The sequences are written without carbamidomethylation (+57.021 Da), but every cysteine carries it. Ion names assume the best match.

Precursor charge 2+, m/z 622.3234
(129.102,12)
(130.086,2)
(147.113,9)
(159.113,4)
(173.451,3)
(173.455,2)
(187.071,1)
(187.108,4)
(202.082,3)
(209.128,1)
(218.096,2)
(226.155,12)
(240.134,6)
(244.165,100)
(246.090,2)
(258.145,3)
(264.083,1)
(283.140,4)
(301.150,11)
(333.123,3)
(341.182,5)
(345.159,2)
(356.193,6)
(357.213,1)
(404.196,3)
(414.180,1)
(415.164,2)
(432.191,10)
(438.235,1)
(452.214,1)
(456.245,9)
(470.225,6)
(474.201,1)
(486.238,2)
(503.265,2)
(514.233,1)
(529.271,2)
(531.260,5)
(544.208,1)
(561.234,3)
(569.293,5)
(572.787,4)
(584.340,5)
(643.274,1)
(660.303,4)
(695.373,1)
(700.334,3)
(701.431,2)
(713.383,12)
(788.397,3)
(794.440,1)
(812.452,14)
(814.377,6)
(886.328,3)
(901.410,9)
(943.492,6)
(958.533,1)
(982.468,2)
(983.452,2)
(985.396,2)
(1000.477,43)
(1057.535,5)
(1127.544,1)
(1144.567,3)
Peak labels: 244.165 -> y2 | 1000.477 -> b9 | 812.452 -> y7 | 713.383 -> y6 | 226.155 -> y2-H2O | 129.102 -> y1-H2O | 301.150 -> b3 | 432.191 -> b4 | 147.113 -> y1 | 456.245 -> y4 | 470.225 -> internal EKPD | 240.134 -> internal EK-H2O | 943.492 -> y8 | 531.260 -> b5 | 584.340 -> y5 | 341.182 -> y3-H2O | 1057.535 -> y9 | 159.113 -> a2 | 572.787 -> y10²⁺ | 660.303 -> b6 | 187.108 -> b2 | 283.140 -> b3-H2O | 1144.567 -> y10 | 333.123 -> internal SNM | 404.196 -> a4 | 258.145 -> internal EK | 788.397 -> b7 | 202.082 -> internal SN | 529.271 -> y9²⁺ | 503.265 -> a5 | 983.452 -> b9-NH3 | 345.159 -> internal NMV | 246.090 -> internal NM | 415.164 -> b4-NH3 | 130.086 -> y1-NH3 | 982.468 -> b9-H2O | 218.096 -> internal NM-CO | 474.201 -> internal NMVE | 695.373 -> y6-H2O | 357.213 -> internal VEK | 643.274 -> b6-NH3 | 514.233 -> b5-NH3 | 414.180 -> b4-H2O | 1127.544 -> y10-NH3 | 438.235 -> y4-H2O | 794.440 -> y7-H2O
Shortlist: {"VSNMVEKPDPK": "99%"}
Chemical formula: C53H90N14O18S
Mass error: +3.6 ppm
Species: Sulfurospirillum multivorans
Residues the ladder does not order: P8-D9

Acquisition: The study covers Sulfurospirillum multivorans and Sulfurospirillum cavolei NBRC 109482. Sample details: material: cells; extract: crude extract, short SDS gel cleanup. For digestion, trypsin was used. Fragmentation: HCD; instrument: Orbitrap Fusion.